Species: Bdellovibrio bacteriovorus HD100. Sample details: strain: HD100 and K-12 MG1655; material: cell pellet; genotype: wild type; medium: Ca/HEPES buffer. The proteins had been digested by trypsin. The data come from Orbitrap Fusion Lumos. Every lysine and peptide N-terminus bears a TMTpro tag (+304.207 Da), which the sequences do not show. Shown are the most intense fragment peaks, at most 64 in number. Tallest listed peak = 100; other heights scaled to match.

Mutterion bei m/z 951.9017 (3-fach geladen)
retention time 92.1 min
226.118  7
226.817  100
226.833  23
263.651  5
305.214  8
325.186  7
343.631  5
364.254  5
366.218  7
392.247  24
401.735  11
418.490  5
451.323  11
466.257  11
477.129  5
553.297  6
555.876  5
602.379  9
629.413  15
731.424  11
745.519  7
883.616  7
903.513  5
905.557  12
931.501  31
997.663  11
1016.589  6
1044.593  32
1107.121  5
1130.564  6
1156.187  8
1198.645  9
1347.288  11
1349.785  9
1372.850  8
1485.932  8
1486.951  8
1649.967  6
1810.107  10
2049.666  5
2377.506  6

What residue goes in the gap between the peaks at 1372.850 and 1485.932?
They sit 113.082 apart, and that matches leucine or isoleucine (L/I) (residue mass 113.084).

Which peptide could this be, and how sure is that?
SPLEAELPQVLDFLNKK (prob. 99%)

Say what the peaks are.
226.118 = int(PQ), 305.214 = tag ion, 325.186 = int(PQV), 364.254 = a1, 392.247 = b1, 451.323 = y1, 553.297 = int(PQVLD), 555.876 = y4^2, 602.379 = b3, 629.413 = y5^2, 731.424 = b4, 883.616 = y2, 903.513 = a6, 905.557 = y10^2, 931.501 = b6, 997.663 = y3, 1016.589 = a7, 1044.593 = b7, 1372.850 = y6, 1485.932 = y7, 1810.107 = y10

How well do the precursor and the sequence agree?
Error 0.0 ppm vs. calculated m/z 951.9017.

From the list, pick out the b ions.
b1, b3, b4, b6 and b7.